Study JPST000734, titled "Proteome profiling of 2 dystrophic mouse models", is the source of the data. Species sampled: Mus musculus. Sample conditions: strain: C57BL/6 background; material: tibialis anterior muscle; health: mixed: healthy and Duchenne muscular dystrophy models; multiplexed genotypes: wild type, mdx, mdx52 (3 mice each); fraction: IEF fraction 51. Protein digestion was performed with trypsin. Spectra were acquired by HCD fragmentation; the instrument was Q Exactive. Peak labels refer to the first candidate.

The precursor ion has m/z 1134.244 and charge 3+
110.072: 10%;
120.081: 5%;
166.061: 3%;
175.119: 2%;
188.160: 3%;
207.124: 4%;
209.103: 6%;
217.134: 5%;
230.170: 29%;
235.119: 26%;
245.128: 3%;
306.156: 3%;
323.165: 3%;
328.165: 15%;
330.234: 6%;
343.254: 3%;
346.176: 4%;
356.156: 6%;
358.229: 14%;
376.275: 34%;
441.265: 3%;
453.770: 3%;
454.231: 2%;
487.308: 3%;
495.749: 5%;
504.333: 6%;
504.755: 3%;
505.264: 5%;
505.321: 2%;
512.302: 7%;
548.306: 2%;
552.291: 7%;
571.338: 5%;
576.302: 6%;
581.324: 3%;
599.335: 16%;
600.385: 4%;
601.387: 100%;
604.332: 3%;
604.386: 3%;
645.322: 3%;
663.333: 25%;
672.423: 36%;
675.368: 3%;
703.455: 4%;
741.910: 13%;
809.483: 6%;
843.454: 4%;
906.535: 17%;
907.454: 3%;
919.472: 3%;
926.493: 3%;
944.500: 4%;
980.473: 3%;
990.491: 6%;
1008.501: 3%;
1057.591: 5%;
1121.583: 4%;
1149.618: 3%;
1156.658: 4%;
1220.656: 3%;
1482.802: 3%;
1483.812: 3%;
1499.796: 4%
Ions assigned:
* 376.275 = y1 +K[+229.1629]
* 504.333 = y2 +Q
* 601.387 = y3 +P
* 672.423 = y4 +A
* 809.483 = y5 +H
* 906.535 = y6 +P
* 453.770 = y6^2
* 1149.618 = y8 +EN
* 1482.802 = y11 +SFV
* 919.472 = y15^2
* 358.229 = b1 +[+229.1629]-Q
* 505.264 = b2 +M[+15.9949]
* 576.302 = b3 +A
* 663.333 = b4 +S
* 907.454 = b6 +PF
* 1008.501 = b7 +T
* 1121.583 = b8 +L
* 1220.656 = b9 +V
* 487.308 = y2-NH3
* 441.265 = b2-CH4SO
* 512.302 = b3-CH4SO
* 599.335 = b4-CH4SO
* 645.322 = b4-H2O
* 843.454 = b6-CH4SO
* 944.500 = b7-CH4SO
* 990.491 = b7-H2O
* 1057.591 = b8-CH4SO
* 1156.658 = b9-CH4SO
* 1499.796 = b12-CH4SO
* 330.234 = a1
* 548.306 = a3
* 207.124 = int. PH-CO
* 209.103 = int. HA
* 217.134 = int. PF-CO
* 235.119 = int. PH
* 245.128 = int. PF
* 306.156 = int. PHA
* 328.165 = int. PFT-H2O
* 346.176 = int. PFT
* 356.156 = int. PSGN
* 110.072 = H immonium
* 120.081 = F immonium
* 230.170 = whole tag
* 1483.812 = y11 M+1
Best hit: [+229.1629]-QM[+15.9949]ASPFTLVIDDPSGNSFVENPHAPQK[+229.1629] [very strong, 99%]
Modifications: a TMT 6/10/11-plex tag on the N-terminus, oxidation on M2 and a TMT 6/10/11-plex tag on K27
Chemical formula: C145[13C]8H236N36[15N]2O47S
Calculated mass: 3399.7175 Da
Explained intensity: 86%
Cleavages seen: 17 of 26
Protein match: Zinc finger protein ZPR1 (Zpr1, Q62384)
Residues: 187-213
Organism: Mus musculus
Neutral mass: 3399.710 Da